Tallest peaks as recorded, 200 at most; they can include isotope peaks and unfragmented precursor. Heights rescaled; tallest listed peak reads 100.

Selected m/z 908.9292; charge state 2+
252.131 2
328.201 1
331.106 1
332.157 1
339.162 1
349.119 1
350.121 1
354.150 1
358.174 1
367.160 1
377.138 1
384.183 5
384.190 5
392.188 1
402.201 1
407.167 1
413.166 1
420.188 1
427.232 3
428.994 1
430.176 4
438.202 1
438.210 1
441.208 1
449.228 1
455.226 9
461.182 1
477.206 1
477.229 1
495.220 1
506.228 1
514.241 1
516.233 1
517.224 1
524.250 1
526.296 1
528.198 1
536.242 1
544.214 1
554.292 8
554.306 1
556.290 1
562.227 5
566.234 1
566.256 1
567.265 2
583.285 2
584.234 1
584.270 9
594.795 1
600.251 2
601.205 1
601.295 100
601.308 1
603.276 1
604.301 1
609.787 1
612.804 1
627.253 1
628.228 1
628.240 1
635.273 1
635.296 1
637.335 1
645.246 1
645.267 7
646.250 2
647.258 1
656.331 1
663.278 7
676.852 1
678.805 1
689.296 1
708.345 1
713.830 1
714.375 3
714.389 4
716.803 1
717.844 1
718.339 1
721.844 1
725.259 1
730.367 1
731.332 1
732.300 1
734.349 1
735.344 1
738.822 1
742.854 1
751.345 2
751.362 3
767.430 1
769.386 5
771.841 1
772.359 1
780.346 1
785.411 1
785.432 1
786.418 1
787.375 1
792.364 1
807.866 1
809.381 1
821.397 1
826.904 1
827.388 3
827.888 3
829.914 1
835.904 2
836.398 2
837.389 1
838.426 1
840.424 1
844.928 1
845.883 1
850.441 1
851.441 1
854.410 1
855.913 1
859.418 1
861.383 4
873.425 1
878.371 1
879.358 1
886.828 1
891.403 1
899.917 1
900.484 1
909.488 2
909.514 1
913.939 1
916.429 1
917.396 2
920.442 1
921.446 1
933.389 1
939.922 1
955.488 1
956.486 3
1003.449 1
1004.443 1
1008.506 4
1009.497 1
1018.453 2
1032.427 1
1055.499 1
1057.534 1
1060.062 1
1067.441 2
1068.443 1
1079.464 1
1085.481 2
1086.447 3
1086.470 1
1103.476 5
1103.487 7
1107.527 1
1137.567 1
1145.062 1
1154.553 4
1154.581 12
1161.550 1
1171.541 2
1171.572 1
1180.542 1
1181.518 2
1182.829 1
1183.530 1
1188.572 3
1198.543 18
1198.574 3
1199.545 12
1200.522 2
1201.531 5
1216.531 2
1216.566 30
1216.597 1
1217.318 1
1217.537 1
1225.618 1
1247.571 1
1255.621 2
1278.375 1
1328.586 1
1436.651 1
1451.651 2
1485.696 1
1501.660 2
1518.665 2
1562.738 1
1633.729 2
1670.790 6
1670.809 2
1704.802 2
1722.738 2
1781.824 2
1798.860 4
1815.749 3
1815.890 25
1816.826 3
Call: TC[Carbamidomethyl]SVNTPTGNAIPTANAGA
Confidence: 0.90
PTMs: carbamidomethylation on C2
Theoretical neutral mass: 1815.8421 Da
Cleavage: one end was not made by the enzyme
Peak assignments: 601.295 [y7], 1216.566 [b12], 1198.543 [b12-H2O], 1199.545 [b12-H2O isotope], 1154.581 [y13], 584.270 [y7-NH3], 455.226 [internal PTANA], 554.292 [internal PTGNAI], 645.267 [b6-H2O], 663.278 [b6], 1670.790 [b17], 1103.476 [b11], 562.227 [b5], 384.190 [internal PTAN], 861.383 [b8], 430.176 [b4-H2O], 714.375 [y8], 956.486 [y11], 1086.447 [b11-NH3], 1188.572 [a12], 583.285 [y7-H2O], 1085.481 [b11-H2O], 1255.621 [y14], 646.250 [b6-NH3], 785.411 [y9], 441.208 [internal PTGNA], 647.258 [b6-NH3 isotope], 544.214 [b5-H2O], 349.119 [b3], 331.106 [b3-H2O], 461.182 [internal C[Carbamidomethyl]SVN], 899.917 [prec-H2O++], 358.174 [internal TANA], 786.418 [y9 isotope], 1032.427 [b10], 1485.696 [b15], 1004.443 [a10], 402.201 [internal SVNT], 1137.567 [y13-NH3], 1057.534 [y12], 332.157 [y4]

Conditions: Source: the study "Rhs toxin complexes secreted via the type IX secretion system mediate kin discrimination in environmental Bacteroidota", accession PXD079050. The sample originates from Chryseobacterium nematophagum. For digestion, trypsin was used. Mass spectrometer used: timsTOF HT.